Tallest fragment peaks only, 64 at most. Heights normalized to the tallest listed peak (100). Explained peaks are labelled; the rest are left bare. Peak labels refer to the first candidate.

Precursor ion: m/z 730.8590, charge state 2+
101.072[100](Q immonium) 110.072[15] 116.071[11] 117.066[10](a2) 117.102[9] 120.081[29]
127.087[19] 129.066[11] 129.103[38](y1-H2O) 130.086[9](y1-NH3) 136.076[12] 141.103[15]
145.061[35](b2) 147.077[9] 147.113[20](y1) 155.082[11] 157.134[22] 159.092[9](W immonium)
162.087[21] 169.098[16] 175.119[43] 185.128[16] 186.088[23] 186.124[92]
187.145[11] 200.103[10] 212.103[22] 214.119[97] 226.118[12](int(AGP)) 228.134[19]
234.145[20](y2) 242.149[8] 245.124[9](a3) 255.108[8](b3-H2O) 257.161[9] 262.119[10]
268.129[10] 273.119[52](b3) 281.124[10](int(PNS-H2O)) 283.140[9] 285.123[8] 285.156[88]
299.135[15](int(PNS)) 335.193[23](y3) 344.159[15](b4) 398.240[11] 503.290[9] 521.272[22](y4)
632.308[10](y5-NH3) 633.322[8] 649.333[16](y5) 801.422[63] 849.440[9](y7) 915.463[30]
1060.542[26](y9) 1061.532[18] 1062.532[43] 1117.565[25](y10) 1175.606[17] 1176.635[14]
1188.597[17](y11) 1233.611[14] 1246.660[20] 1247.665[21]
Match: SGQAGPNSIQWTSK [0.99]
Modifications: none; Calculated mass: 1459.7056 Da; Error: -1.4 ppm; Matched intensity: 35%; Bonds covered: 10 of 13; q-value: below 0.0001; Order taken from the database: S1-G2, P6-N7, S8-I9

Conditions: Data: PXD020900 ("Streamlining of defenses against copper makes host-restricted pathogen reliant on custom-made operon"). Taxonomy: Bordetella bronchiseptica. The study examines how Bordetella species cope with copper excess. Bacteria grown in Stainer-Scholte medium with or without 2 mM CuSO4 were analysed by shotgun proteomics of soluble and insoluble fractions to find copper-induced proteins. Sample details: material: cells; medium: Stainer-Scholte medium. The enzyme used for digestion was trypsin. The peptides were measured on Q Exactive.